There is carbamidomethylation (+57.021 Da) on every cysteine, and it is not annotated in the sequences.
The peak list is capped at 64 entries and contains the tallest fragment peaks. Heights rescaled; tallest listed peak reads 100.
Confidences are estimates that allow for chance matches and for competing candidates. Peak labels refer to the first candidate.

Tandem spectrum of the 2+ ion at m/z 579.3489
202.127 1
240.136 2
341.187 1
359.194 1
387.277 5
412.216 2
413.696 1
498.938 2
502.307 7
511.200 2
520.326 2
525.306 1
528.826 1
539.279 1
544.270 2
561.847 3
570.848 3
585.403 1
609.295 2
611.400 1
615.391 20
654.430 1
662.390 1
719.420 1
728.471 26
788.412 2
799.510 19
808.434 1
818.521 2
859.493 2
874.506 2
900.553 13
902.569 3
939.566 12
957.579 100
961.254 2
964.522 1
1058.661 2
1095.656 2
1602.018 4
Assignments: 387.277 y3 +VLR, 502.307 y4 +D, 615.391 y5 +L, 728.471 y6 +L, 799.510 y7 +A, 900.553 y8 +T, 957.579 y9 +G, 528.826 y10^2 +V, 359.194 b4, 939.566 y9-H2O, 240.136 b3-H2O, 341.187 b4-H2O, 412.216 b5-H2O, 525.306 b6-H2O, 570.848 precursor-NH3^2
Sequence: TVGTALLDVLR (firm)
Molecular formula: C51H92N14O16
Monoisotopic mass: 1156.6816 Da
Precursor error: +1.4 ppm
Matched intensity: 83%
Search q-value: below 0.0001
Order not fixed by the main ion series: V9-R11

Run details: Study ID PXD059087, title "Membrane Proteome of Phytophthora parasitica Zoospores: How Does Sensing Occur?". The sample was sourced from Phytophthora nicotianae. Flagella and cell bodies separated, membrane proteins enriched (Mem-PER kit), SDS-PAGE gel bands trypsin-digested, C18 desalted; nanoElute C18 Aurora column, timsTOF Pro, positive DDA-PASEF, PEAKS label-free quantification. Conditions of this sample: material: zoospore flagella membrane fraction; time: zoospore stage; medium: V8 liquid medium, then 2% water agar for 7 days, zoospores released in water; extract: membrane-enriched (Mem-PER), SDS-PAGE gel band in-gel tryptic digest. Enzyme: trypsin. The measurements were made on timsTOF Pro.